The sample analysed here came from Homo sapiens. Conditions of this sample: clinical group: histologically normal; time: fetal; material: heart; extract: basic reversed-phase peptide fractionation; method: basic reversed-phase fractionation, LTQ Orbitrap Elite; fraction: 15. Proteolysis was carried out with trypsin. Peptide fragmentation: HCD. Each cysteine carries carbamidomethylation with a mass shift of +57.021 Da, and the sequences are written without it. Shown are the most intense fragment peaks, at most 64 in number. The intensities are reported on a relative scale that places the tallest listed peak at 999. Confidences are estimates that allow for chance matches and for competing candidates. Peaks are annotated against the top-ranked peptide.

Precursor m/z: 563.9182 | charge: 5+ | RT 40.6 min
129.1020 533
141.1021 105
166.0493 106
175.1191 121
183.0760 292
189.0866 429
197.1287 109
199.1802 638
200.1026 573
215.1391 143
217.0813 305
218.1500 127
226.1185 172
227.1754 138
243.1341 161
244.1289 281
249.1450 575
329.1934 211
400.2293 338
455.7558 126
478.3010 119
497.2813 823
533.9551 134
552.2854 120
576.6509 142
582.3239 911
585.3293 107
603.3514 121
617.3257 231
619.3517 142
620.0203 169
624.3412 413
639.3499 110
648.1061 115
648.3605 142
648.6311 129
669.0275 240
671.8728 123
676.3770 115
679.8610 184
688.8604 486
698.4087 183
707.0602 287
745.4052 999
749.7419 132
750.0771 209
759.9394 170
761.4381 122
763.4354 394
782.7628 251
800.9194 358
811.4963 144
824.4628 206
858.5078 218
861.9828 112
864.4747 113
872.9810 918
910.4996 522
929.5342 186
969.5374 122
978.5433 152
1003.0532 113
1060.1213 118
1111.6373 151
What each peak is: 175.1191 y1 +R | 329.1934 y3 +GP | 400.2293 y4 +A | 497.2813 y5 +P | 249.1450 y5^2 | 639.3499 y11^2 | 759.9394 y13^2 +KL | 824.4628 y14^2 +E | 872.9810 y15^2 +P | 582.3239 y15^3 | 929.5342 y16^2 +L | 620.0203 y16^3 | 1003.0532 y17^2 +M(ox) | 669.0275 y17^3 | 749.7419 y19^3 +EL | 782.7628 y20^3 +V | 227.1754 b2 +LL | 698.4087 b6 | 811.4963 b7 +L | 617.3257 y6-NH3 | 864.4747 y15-NH3^2 | 761.4381 b13-NH3^2 | 199.1802 a2 | 215.1391 int EL-CO | 226.1185 int PAG | 243.1341 int EL | 244.1289 int DK | 750.0771 y19^3 13C
Candidates:
- LLDKVELM(ox)LPEKLRPLYNHPAGPR | very high, 99%
Mods: oxidation on M8 | Calculated mass: 2814.5578 Da | Protein: Mitochondrial pyruvate carrier 2 (MPC2, O95563) | Protein positions: 16-39 | Stretches of unproven order: D3-K4, K12-L13, R14-H19, G22-P23